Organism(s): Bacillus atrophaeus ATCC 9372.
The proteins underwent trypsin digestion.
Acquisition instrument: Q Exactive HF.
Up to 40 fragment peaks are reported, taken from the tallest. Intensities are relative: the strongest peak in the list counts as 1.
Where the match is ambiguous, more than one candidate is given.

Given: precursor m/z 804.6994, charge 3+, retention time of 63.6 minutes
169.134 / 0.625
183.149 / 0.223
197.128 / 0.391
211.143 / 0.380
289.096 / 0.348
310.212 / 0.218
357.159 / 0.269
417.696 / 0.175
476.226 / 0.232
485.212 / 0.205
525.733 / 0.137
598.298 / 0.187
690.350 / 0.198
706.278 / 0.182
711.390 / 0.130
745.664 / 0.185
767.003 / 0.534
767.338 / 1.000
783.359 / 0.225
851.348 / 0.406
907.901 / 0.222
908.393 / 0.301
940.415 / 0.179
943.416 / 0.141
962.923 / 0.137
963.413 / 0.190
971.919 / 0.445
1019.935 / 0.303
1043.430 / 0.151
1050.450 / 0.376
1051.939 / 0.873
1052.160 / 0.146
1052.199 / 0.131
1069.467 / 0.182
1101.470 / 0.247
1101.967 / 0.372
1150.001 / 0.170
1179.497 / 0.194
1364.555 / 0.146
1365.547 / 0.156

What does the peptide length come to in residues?
Number of residues: 22.

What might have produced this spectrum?
IPVC(cam)GAISSYNAESEKDDM(ox)GPR (confident, 99%)

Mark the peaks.
476.226 = y4, 706.278 = y6, 417.696 = y7^2+, 963.413 = y8, 1050.450 = y9, 525.733 = y9^2+, 1179.497 = y10, 1364.555 = y12, 851.348 = y15^2+, 907.901 = y16^2+, 943.416 = y17^2+, 971.919 = y18^2+, 1051.939 = y19^2+, 1101.470 = y20^2+, 1150.001 = y21^2+, 767.003 = y21^3+, 211.143 = b2, 310.212 = b3, 598.298 = b6, 711.390 = b7, 962.923 = y18-H2O^2+, 1019.935 = y19-CH4SO^2+, 1043.430 = y19-NH3^2+, 1069.467 = y20-CH4SO^2+, 183.149 = a2, 783.359 = precursor-CH4SO^3+, 169.134 = internal PV-CO, 197.128 = internal PV, 289.096 = internal C(cam)GA, 357.159 = internal PVC(cam), 767.338 = y21^3+ isotope, 1101.967 = y20^2+ isotope, 1365.547 = y12 isotope